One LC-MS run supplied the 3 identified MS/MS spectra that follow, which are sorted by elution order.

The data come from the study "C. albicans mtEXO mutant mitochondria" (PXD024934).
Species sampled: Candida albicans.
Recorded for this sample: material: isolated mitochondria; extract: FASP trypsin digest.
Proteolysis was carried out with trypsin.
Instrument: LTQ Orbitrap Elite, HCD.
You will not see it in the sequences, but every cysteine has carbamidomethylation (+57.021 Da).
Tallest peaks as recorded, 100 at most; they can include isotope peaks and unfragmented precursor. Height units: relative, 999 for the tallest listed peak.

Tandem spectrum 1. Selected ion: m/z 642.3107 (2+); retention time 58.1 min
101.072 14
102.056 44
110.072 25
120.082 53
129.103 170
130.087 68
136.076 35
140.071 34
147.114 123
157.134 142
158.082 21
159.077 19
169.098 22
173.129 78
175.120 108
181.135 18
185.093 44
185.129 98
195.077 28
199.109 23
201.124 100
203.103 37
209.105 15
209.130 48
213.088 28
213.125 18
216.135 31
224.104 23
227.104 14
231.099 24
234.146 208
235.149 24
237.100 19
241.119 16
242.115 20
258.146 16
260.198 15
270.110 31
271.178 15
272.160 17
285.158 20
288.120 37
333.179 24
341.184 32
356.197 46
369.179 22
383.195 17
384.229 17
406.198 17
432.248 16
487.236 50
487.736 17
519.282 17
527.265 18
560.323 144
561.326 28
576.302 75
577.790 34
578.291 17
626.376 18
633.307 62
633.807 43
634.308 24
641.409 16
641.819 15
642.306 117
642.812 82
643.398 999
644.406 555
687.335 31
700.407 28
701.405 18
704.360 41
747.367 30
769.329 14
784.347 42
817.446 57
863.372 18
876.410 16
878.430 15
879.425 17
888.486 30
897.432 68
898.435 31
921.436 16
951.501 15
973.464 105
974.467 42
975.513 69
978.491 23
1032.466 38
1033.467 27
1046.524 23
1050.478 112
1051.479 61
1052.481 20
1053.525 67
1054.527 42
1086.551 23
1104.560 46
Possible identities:
* ETGVINLEGDSK + a sodium ion in place of a proton (+21.982 Da) (site open) - probable, 90%
Neutral mass: 1282.607 Da
Peak labels:
234.146  y2
129.103  y1-18
147.114  y1
1050.478  b10
130.087  y1-17
897.432  y8
1053.525  y10
633.307  p-18^2
1051.479  b10 isotope
102.056  a1
633.807  p-18^2 isotope
784.347  y7
1054.527  y10 isotope
1032.466  b10-18
203.103  a2
288.120  b3
577.790  y11^2
270.110  b3-18
216.135  y2-18
898.435  y8 isotope
213.088  b2-18
1033.467  b10-18 isotope
634.308  p-18^2 2nd isotope
235.149  y2 isotope
231.099  b2
978.491  y9-18
369.179  b4-18
1052.481  b10 2nd isotope
527.265  y10^2
879.425  y8-18
578.291  y11^2 isotope
384.229  int(GVIN)
406.198  y4
258.146  int(TGV)
878.430  b8

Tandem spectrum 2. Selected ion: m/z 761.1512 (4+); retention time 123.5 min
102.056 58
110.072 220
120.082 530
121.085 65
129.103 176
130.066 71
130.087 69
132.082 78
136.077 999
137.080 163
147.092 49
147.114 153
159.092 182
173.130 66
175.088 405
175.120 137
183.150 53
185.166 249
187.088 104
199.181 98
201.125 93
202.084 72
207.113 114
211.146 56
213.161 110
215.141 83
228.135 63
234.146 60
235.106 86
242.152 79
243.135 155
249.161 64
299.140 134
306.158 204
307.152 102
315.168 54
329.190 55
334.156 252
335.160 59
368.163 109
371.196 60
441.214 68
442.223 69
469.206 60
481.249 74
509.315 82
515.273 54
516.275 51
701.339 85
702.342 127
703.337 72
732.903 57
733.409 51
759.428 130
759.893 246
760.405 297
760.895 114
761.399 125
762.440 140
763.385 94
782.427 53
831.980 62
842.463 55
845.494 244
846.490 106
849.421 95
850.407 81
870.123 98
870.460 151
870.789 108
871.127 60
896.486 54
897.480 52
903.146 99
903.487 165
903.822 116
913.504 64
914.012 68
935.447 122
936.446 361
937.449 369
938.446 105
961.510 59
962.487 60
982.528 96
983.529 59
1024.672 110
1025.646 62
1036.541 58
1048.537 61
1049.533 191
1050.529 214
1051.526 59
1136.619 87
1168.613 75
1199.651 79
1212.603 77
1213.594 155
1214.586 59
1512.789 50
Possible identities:
* FWVSNLETTHYVVGSAIGPHPYPTLVR at M+1 - probable, 85%
Calculated monoisotopic mass: 3039.5607 Da
Explained intensity: 40%
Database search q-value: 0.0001
Neutral mass: 3040.576 Da (M+1 peak)
Stretches of unproven order: F1-W2, S4-H10, G14-I17, G18-P19, P21-V26
Peak labels:
136.077  Y immonium
120.082  F immonium
334.156  b2
845.494  y7
110.072  H immonium
306.158  a2
159.092  W immonium
903.487  y25^3 isotope
137.080  Y immonium isotope
870.460  y24^3 isotope
175.120  y1
903.822  y25^3 2nd isotope
760.895  p^4
870.789  y24^3 2nd isotope
846.490  y7 isotope
903.146  y25^3
870.123  y24^3
982.528  y8
1136.619  y10
242.152  int(AIG)
914.012  y17^2 isotope
121.085  F immonium isotope
913.504  y17^2
831.980  y16^2
469.206  int(ETTH)
871.127  y24^3 3rd isotope
983.529  y8 isotope
335.160  b2 isotope
102.056  E immonium
732.903  y14^2
315.168  int(SNL)
782.427  y15^2
733.409  y14^2 isotope

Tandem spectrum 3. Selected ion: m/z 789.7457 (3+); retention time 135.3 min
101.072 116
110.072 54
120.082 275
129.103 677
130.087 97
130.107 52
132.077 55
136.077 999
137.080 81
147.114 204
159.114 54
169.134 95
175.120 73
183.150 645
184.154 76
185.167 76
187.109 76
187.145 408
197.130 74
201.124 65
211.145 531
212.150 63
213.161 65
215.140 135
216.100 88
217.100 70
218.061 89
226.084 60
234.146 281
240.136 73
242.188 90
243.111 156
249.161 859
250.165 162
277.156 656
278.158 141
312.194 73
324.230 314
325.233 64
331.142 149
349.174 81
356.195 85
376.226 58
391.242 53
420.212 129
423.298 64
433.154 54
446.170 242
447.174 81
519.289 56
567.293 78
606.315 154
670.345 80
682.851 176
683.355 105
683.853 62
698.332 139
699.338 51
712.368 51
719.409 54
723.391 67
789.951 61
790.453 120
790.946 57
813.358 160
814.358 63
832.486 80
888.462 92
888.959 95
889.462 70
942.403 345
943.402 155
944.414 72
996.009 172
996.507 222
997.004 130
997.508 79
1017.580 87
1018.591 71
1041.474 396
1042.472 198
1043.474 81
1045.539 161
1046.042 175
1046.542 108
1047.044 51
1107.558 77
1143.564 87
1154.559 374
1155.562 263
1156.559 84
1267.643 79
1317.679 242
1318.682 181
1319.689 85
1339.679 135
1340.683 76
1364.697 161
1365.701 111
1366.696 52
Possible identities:
* YLVSQGCIKPLCDLLSVADSK at M+1 - secure, 99%
Calculated monoisotopic mass: 2365.2022 Da
Explained intensity: 44%
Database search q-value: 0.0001
Neutral mass: 2366.215 Da (M+1 peak)
Stretches of unproven order: Y1-L2, S4-Q5, G6-I8, P10-D13, S16-V17
Peak labels:
136.077  Y immonium
249.161  a2
129.103  y1-18
277.156  b2
234.146  y2
1317.679  y12
996.507  y18^2 isotope
147.114  y1
1318.682  y12 isotope
1046.042  y19^2 isotope
996.009  y18^2
250.165  a2 isotope
1045.539  y19^2
606.315  y6
278.158  b2 isotope
997.004  y18^2 2nd isotope
420.212  y4
101.072  Q immonium
1046.542  y19^2 2nd isotope
130.087  y1-17
888.959  y16^2 isotope
888.462  y16^2
1319.689  y12 2nd isotope
349.174  y3
137.080  Y immonium isotope
832.486  y8
997.508  y18^2 3rd isotope
889.462  y16^2 2nd isotope
723.391  y13^2
376.226  b3
433.154  int(SQGC)
130.107  y1-18 isotope
1047.044  y19^2 3rd isotope